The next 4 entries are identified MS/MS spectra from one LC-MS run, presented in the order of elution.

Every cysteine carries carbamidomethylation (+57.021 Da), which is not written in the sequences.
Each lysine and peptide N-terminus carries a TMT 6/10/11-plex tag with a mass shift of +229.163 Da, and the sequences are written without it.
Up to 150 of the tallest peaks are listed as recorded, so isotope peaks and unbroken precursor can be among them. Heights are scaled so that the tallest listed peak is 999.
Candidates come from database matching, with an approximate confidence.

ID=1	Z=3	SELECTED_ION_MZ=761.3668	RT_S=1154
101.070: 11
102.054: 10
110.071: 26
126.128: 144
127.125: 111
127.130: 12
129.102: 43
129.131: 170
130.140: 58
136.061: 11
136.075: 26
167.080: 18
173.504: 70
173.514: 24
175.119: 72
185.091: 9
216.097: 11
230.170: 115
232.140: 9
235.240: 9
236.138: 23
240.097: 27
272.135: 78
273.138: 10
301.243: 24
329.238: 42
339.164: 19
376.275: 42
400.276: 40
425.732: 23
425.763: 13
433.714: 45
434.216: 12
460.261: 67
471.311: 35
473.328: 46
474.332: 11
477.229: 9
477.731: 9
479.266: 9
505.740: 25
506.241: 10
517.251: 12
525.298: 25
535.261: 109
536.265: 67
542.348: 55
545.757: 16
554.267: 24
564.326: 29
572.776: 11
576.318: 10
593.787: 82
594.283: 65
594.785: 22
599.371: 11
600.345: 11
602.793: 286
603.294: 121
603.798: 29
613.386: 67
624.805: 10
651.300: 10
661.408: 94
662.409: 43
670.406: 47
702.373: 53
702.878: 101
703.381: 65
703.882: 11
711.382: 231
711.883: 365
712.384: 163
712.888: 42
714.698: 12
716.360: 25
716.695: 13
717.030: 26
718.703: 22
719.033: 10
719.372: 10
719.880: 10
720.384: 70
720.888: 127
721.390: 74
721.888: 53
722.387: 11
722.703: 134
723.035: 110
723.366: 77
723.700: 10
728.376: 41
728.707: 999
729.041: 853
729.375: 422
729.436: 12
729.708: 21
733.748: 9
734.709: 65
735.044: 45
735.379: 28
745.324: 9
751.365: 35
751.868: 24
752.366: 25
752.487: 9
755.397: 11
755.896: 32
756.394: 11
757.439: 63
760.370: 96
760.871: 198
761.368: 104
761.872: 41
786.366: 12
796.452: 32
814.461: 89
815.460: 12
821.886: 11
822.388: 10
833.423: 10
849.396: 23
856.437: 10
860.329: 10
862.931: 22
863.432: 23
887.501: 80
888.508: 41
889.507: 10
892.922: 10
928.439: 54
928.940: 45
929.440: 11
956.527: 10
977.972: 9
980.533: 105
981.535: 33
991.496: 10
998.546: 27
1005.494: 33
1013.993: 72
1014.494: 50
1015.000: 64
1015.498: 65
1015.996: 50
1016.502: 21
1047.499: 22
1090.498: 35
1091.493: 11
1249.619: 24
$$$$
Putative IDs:
1. VAAAAGSGPS(+79.97)PPGSPGHDRER (prob. 98%)
Share of listed intensity explained: 56%
Taxon: Homo sapiens
Assigned peaks: 102.054 = immonium E, 110.071 = immonium H, 126.128 = reporter, 127.125 = reporter, 127.130 = reporter, 129.131 = reporter, 130.140 = reporter, 167.080 = int SP-18, 175.119 = y1, 185.091 = int SP, 216.097 = int AGS, 230.170 = whole tag, 272.135 = int DR, 273.138 = int DR M+1, 301.243 = a1, 329.238 = b1, 339.164 = int PPGS, 400.276 = b2, 433.714 = y7(2+), 434.216 = y7(2+) M+1, 460.261 = y3, 471.311 = b3, 477.229 = y8(2+), 477.731 = y8(2+) M+1, 505.740 = y9(2+), 506.241 = y9(2+) M+1, 542.348 = b4, 545.757 = y10-17(2+), 554.267 = y10(2+), 593.787 = y11-18(2+), 602.793 = y11(2+), 603.294 = y11(2+) M+1, 603.798 = y11(2+) M+2, 613.386 = b5, 670.406 = b6, 728.707 = precursor-98(3+), 729.041 = precursor-98(3+) M+1, 729.375 = precursor-98(3+) M+2, 729.708 = precursor-98(3+) M+3, 751.365 = y6-18, 752.366 = y6-18 M+1, 757.439 = b7, 761.368 = precursor(3+), 786.366 = y16-98(2+), 796.452 = b8-18, 814.461 = b8, 815.460 = b8 M+1, 821.886 = y17-98(2+), 822.388 = y17-98(2+) M+1, 849.396 = y7-17, 862.931 = b18-98(2+), 863.432 = b18-98(2+) M+1, 892.922 = y19-98(2+), 928.439 = y20-98(2+), 928.940 = y20-98(2+) M+1, 929.440 = y20-98(2+) M+2, 980.533 = b10-98, 981.535 = b10-98 M+1, 1005.494 = b20-98(2+), 1090.498 = y10-17, 1091.493 = y10-17 M+1

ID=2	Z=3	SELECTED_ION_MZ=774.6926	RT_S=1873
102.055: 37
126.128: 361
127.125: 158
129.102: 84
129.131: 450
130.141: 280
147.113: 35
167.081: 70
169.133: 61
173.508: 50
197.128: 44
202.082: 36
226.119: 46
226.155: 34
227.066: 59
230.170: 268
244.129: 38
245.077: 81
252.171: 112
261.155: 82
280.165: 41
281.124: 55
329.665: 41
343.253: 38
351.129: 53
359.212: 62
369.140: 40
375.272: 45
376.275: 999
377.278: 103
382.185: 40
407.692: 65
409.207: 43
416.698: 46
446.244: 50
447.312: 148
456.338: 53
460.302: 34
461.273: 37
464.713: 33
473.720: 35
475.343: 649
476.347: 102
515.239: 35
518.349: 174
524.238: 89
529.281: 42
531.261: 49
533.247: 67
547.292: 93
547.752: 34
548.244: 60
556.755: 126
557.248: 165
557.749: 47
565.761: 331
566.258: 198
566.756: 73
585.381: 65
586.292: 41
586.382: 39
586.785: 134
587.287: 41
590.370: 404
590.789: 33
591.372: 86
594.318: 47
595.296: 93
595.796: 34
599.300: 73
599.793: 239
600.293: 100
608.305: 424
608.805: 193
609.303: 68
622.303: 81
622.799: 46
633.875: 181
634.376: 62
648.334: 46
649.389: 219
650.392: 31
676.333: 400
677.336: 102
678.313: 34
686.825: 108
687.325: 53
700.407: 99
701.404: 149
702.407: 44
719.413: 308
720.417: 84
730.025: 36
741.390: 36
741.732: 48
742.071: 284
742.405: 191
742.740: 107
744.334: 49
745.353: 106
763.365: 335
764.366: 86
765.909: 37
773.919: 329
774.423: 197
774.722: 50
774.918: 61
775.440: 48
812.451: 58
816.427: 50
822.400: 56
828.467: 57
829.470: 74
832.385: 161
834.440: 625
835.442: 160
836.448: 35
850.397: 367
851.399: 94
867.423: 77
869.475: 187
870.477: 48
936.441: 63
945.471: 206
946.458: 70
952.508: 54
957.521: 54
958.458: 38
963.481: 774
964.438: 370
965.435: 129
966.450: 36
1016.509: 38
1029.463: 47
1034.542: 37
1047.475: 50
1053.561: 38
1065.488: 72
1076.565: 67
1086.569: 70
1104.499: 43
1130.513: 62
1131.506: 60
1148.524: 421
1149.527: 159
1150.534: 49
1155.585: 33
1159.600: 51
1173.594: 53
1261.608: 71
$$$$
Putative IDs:
1. ESTESSNTT(+79.97)IEDEDVK (prob. 95%)
Share of listed intensity explained: 56%
Taxon: Homo sapiens
Assigned peaks: 102.055 = immonium E, 126.128 = reporter, 127.125 = reporter, 129.131 = reporter, 130.141 = reporter, 202.082 = int SN, 227.066 = int ED-18, 230.170 = whole tag, 245.077 = int ED, 359.212 = b1, 376.275 = y1, 377.278 = y1 M+1, 409.207 = y5-17(2+), 446.244 = b2, 475.343 = y2, 476.347 = y2 M+1, 529.281 = b3-18, 547.292 = b3, 590.370 = y3, 591.372 = y3 M+1, 648.334 = a4, 676.333 = b4, 677.336 = b4 M+1, 701.404 = y4-18, 702.407 = y4-18 M+1, 719.413 = y4, 720.417 = y4 M+1, 745.353 = b5-18, 763.365 = b5, 764.366 = b5 M+1, 816.427 = y5-18, 822.400 = a6, 832.385 = b6-18, 834.440 = y5, 835.442 = y5 M+1, 836.448 = y5 M+2, 850.397 = b6, 851.399 = b6 M+1, 936.441 = a7, 945.471 = y6-18, 946.458 = y6-17, 963.481 = y6, 964.438 = b7, 965.435 = b7 M+1, 1047.475 = b8-18, 1065.488 = b8, 1076.565 = y7, 1148.524 = b9-98, 1149.527 = b9-98 M+1, 1150.534 = b9-98 M+2, 1159.600 = y8-98, 1261.608 = b10-98

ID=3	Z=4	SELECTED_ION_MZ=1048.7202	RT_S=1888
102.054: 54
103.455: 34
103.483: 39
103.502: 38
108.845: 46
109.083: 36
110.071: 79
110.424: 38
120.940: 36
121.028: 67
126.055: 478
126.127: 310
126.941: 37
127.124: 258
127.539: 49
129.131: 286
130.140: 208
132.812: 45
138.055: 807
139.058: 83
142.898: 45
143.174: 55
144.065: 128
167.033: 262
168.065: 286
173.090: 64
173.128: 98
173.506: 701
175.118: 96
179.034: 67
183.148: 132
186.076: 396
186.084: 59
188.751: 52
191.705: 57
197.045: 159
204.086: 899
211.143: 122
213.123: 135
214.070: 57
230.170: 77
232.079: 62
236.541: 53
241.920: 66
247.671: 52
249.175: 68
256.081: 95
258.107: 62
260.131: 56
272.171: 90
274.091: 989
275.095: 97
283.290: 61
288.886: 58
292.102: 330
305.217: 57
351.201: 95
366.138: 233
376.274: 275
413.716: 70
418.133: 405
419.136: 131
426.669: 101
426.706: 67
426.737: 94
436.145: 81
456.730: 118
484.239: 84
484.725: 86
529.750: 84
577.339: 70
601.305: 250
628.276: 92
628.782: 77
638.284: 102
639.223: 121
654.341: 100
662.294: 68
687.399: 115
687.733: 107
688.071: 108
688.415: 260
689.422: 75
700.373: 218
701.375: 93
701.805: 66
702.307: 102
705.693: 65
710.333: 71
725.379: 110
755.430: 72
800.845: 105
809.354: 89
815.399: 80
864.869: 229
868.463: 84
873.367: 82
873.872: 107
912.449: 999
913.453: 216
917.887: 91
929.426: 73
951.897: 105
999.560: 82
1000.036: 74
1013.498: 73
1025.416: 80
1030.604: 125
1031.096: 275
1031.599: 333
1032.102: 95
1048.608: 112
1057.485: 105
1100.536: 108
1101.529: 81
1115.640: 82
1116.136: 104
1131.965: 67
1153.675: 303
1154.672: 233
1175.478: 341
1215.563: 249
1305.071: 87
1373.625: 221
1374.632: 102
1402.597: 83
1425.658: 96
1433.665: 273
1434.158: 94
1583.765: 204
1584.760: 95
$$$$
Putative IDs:
1. EGTHATCASEEGGTESSESGSSLQPLSADSTPDVNQSPR (prob. 99%)
Share of listed intensity explained: 33%
Taxon: Homo sapiens
Assigned peaks: 102.054 = immonium E, 110.071 = immonium H, 126.127 = reporter, 127.124 = reporter, 129.131 = reporter, 130.140 = reporter, 175.118 = y1, 230.170 = whole tag, 272.171 = y2, 413.716 = b6(2+), 456.730 = y8(2+), 484.239 = int PLSAD, 484.725 = b7-18(2+), 601.305 = y5, 628.276 = b10-18(2+), 628.782 = b10-18(2+) M+1, 654.341 = b4, 700.373 = y6, 701.375 = y6 M+1, 701.805 = b11(2+), 702.307 = b11(2+) M+1, 725.379 = b5, 809.354 = b14(2+), 815.399 = y7, 864.869 = b15-18(2+), 873.872 = b15(2+), 912.449 = y8, 913.453 = y8 M+1, 951.897 = b17-18(2+), 1013.498 = y9, 1025.416 = b18(2+), 1057.485 = b8, 1100.536 = y10, 1131.965 = b21-18(2+), 1175.478 = b22-18(2+), 1215.563 = y11, 1305.071 = b24(2+), 1373.625 = y13, 1374.632 = y13 M+1, 1402.597 = b11, 1583.765 = y15, 1584.760 = y15 M+1

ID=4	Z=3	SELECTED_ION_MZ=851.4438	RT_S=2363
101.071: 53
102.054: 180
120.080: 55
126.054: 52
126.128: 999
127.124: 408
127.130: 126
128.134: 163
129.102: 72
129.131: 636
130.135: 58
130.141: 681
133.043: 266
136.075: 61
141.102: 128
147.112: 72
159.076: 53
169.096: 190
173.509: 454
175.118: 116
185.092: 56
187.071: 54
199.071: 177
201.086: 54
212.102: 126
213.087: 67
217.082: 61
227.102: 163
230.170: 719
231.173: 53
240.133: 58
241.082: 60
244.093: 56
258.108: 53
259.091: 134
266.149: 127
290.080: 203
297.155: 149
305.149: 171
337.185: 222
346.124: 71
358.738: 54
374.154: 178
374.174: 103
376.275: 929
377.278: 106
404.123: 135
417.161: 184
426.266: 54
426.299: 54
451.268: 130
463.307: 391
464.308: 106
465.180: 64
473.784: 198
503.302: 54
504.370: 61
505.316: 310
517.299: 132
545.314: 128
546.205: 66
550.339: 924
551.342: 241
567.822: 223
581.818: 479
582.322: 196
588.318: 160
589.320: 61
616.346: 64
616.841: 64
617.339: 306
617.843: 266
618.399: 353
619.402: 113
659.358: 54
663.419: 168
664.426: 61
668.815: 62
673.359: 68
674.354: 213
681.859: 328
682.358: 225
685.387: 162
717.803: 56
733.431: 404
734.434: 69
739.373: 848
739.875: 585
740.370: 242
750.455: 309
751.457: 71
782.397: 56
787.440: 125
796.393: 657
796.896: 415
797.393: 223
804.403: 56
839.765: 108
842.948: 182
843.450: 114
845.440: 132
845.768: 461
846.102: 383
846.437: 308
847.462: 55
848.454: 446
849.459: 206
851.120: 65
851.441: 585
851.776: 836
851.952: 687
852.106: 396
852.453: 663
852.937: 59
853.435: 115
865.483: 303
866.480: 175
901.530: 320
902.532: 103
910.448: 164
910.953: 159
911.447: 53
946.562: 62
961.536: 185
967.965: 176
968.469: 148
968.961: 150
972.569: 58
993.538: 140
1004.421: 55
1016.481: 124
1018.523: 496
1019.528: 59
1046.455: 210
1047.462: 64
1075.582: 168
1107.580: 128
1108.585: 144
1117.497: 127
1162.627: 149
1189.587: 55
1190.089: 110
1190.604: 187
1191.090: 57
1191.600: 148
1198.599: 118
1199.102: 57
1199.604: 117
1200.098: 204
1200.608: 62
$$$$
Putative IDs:
1. KETESEAEDNLDDLEK (prob. 99%)
Share of listed intensity explained: 55%
Taxon: Homo sapiens
Assigned peaks: 102.054 = immonium E, 126.128 = reporter, 127.124 = reporter, 127.130 = reporter, 128.134 = reporter, 129.131 = reporter, 130.135 = reporter, 130.141 = reporter, 230.170 = whole tag, 231.173 = whole tag M+1, 346.124 = int ESE, 358.738 = b2(2+), 376.275 = y1, 377.278 = y1 M+1, 417.161 = int ESEA, 473.784 = b4(2+), 505.316 = y2, 517.299 = b5(2+), 581.818 = b6(2+), 582.322 = b6(2+) M+1, 617.339 = b7(2+), 617.843 = b7(2+) M+1, 618.399 = y3, 619.402 = y3 M+1, 681.859 = b8(2+), 682.358 = b8(2+) M+1, 733.431 = y4, 734.434 = y4 M+1, 739.373 = b9(2+), 739.875 = b9(2+) M+1, 740.370 = b9(2+) M+2, 796.393 = b10(2+), 796.896 = b10(2+) M+1, 797.393 = b10(2+) M+2, 845.440 = precursor-18(3+), 845.768 = precursor-17(3+), 846.102 = precursor-17(3+) M+1, 846.437 = precursor-17(3+) M+2, 848.454 = y5, 849.459 = y5 M+1, 851.441 = precursor(3+), 851.776 = precursor(3+) M+1, 852.106 = precursor(3+) M+2, 910.448 = b12(2+), 910.953 = b12(2+) M+1, 911.447 = b12(2+) M+2, 946.562 = b4, 961.536 = y6, 967.965 = b13(2+), 968.469 = b13(2+) M+1, 1075.582 = y7, 1162.627 = b6, 1190.604 = y8, 1191.600 = y8 M+1

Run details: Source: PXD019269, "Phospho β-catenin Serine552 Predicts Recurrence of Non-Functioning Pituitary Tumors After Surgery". This sample is of Homo sapiens origin. Experimental condition: material: pituitary tumour tissue; clinical group: non-functioning pituitary tumour; extract: TiO2 phosphopeptide enrichment; tmt channels: non-invasive/non-recurrent (126), invasive (127, 129), recurrent (130); fraction: bRPLC fraction 12. Protein cleavage by trypsin. The fragmentation method was HCD, and the measurements were made on LTQ Orbitrap.